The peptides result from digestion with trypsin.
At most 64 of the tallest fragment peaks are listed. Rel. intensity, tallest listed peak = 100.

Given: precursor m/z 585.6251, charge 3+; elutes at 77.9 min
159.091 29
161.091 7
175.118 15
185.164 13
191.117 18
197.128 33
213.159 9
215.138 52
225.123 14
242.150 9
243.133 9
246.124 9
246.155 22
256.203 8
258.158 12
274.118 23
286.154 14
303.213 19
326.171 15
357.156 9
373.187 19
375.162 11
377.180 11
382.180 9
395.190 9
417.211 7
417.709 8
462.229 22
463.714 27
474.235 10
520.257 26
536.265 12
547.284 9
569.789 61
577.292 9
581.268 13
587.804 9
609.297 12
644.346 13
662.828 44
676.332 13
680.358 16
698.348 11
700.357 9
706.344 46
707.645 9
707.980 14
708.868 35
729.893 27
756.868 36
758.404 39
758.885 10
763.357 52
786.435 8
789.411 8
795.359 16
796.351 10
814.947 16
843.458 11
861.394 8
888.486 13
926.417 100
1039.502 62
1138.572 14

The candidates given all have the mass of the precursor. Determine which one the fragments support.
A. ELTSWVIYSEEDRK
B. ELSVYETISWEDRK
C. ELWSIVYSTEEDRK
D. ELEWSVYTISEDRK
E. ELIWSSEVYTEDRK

The peptide is ELTSWVIYSEEDRK (A). Ion types: b and y; matched: 14 for A, 4 for B, 5 for C, 4 for D and 6 for E.

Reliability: confident, 99%
Fragment matches: 159.091 -> immonium W, 185.164 -> VI-CO internal, 213.159 -> VI internal, 215.138 -> a2, 225.123 -> b2-H2O, 243.133 -> b2, 246.124 -> SW-CO internal, 258.158 -> WV-CO internal, 274.118 -> SW internal, 286.154 -> WV internal, 303.213 -> y2, 326.171 -> b3-H2O, 357.156 -> TSW-H2O internal, 373.187 -> SWV internal, 375.162 -> TSW internal, 382.180 -> y6^2, 463.714 -> y7^2, 474.235 -> TSWV internal, 520.257 -> y8^2, 547.284 -> y4, 569.789 -> y9^2, 662.828 -> y10^2, 698.348 -> b6-H2O, 706.344 -> y11^2, 756.868 -> y12^2, 763.357 -> y6, 926.417 -> y7, 1039.502 -> y8, 1138.572 -> y9